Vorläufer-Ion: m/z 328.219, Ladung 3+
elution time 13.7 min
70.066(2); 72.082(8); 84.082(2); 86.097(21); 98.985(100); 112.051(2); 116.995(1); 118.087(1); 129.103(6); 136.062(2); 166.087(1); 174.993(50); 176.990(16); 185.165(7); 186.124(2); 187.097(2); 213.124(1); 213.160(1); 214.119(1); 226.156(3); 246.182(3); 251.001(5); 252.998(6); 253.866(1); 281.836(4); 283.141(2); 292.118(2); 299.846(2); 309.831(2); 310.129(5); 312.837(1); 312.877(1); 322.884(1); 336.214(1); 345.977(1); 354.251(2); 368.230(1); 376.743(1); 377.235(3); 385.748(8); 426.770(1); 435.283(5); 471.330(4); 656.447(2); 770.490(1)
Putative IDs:
  IVNGKPKKV - 99%
Formula: C45H83N13O11
Theoretical neutral mass: 981.6335 Da
Backbone bonds with an ion: 6 of 8
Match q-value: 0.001
Source protein: Homeobox protein DLX-2 (DLX2, Q07687)
Protein positions: 144-152
Species: Homo sapiens
Measured neutral mass: 981.635 Da
Stretches of unproven order: G4-K5, P6-K7
Peak identities: imm. P (70.07), imm. V (72.08), imm. K-NH3 (84.08), imm. L/I (86.10), y_1 (118.09), a_2 (185.17), b_2 (213.16), y_2 (246.18), int KPK (354.25), y_7-NH3^2+ (377.24), y_7^2+ (385.75), y_8-NH3^2+ (426.77), y_8^2+ (435.28), y_4 (471.33), y_6 (656.45), y_7 (770.49)

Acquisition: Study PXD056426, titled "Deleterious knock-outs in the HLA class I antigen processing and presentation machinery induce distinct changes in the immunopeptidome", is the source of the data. Organism(s): Homo sapiens. Note that the peptides were measured with no protease digestion. How were the spectra acquired? On Q Exactive HF, using HCD.